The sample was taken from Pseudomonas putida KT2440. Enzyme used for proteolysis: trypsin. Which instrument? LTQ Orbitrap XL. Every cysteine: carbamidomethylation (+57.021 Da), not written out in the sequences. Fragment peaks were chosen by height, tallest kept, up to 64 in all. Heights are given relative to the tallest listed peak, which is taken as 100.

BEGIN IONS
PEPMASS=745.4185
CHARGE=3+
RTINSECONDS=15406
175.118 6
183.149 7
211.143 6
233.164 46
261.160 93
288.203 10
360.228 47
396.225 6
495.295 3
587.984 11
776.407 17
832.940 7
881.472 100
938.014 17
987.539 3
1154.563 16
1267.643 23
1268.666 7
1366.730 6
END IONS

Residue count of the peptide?
The peptide has 19 residues.

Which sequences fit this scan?
LFVLPLGQVIDEYTKTELR (confident)

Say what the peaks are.
y1 175.12, y2 288.20, y9 1154.56, y10 1267.64, y11 1366.73, y13++ 776.41, y14++ 832.94, y15++ 881.47, y16++ 938.01, y17++ 987.54, b2 261.16, b3 360.23, a2 233.16, int(LP-CO) 183.15, int(LP) 211.14, int(PLGQ) 396.23, int(PLGQV) 495.30

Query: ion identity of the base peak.
m/z 881.472, ion y15++, the last 15 residues (PLGQVIDEYTKTELR), charge 2+.

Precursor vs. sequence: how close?
A theoretical m/z of 745.4192 puts the error at -1.0 ppm.

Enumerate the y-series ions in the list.
y1, y2, y9, y10, y11, y13, y14, y15, y16 and y17.

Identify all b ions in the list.
b2 and b3.